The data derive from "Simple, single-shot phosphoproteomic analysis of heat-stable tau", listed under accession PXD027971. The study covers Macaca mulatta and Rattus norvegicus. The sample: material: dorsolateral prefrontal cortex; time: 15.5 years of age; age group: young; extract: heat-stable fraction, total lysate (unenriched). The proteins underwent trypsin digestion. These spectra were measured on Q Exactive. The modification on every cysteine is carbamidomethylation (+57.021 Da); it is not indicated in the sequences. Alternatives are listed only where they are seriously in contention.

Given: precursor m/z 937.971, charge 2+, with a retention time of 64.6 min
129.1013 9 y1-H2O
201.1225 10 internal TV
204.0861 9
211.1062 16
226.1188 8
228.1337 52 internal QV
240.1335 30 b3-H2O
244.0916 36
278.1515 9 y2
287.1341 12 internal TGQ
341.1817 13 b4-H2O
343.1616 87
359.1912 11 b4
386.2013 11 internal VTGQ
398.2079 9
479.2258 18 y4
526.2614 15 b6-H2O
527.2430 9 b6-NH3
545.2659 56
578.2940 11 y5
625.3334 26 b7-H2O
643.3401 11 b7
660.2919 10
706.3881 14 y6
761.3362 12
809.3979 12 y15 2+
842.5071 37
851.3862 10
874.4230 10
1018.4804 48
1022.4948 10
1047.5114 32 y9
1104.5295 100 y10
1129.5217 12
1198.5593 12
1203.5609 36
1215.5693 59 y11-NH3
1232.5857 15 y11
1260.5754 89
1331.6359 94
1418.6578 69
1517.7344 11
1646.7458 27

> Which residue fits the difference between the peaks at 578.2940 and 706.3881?
A difference of 128.0941 is observed; it matches lysine (K), residue mass 128.0950.

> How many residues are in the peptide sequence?
The peptide is 18 residues long.

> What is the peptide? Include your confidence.
GTVTGQVQGPEDKVNSMK
P(correct): 99%

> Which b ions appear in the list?
b4 and b7.

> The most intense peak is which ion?
The ion y10 accounts for m/z 1104.5295: the last 10 residues (GPEDKVNSMK), charge 1+.